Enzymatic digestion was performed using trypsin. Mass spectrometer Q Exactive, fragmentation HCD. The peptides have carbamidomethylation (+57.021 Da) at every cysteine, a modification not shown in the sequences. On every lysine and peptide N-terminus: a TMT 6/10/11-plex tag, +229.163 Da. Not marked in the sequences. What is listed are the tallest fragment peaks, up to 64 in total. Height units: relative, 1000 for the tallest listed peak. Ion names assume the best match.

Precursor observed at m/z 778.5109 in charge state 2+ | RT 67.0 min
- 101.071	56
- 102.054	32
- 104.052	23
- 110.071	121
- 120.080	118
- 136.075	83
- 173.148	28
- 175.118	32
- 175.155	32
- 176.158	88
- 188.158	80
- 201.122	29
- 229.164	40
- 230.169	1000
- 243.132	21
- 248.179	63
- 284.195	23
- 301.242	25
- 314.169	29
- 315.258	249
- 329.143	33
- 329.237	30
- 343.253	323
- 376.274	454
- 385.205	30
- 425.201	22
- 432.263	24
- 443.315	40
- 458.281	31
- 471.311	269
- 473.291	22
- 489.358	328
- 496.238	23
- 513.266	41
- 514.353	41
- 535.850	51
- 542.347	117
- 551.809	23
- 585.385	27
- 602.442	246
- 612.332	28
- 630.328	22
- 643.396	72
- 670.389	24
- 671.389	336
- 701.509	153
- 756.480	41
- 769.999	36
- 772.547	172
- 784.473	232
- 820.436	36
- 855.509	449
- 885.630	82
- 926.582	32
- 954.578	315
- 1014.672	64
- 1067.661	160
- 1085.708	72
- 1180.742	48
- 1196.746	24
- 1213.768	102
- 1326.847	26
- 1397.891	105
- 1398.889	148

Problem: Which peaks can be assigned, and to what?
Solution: {"y1+ +K": 376.274, "y2+ +L": 489.358, "y3+ +I": 602.442, "y4+ +V": 701.509, "y5+ +A": 772.547, "y6+ +L": 885.630, "y6++": 443.315, "y7+ +E": 1014.672, "y8+ +A": 1085.708, "y9+ +Q": 1213.768, "b1+ +I": 343.253, "b2+ +Q": 471.311, "b3+ +A": 542.347, "b4+ +E": 671.389, "b5+ +L": 784.473, "b6+ +A": 855.509, "b7+ +V": 954.578, "b8+ +I": 1067.661, "b9+ +L": 1180.742, "y9-NH3+": 1196.746, "a1+": 315.258, "a3+": 514.353, "a4+": 643.396, "a5+": 756.480, "a7+": 926.582, "precursor-NH3++": 769.999, "EL internal": 243.132, "LAV internal": 284.195, "AEL internal": 314.169, "QAE internal": 329.143, "AELA internal": 385.205, "imm Q": 101.071, "imm E": 102.054, "whole tag": 230.169}

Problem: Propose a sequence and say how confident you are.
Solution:
- IQAELAVILK | 0.99

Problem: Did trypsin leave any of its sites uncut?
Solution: None.

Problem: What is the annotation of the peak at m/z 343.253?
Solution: At m/z 343.253: b1+, corresponding to the first residue (I), charge 1+.

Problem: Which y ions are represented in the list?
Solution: y1, y2, y3, y4, y5, y6, y7, y8 and y9.

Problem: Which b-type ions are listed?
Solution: b1, b2, b3, b4, b5, b6, b7, b8 and b9.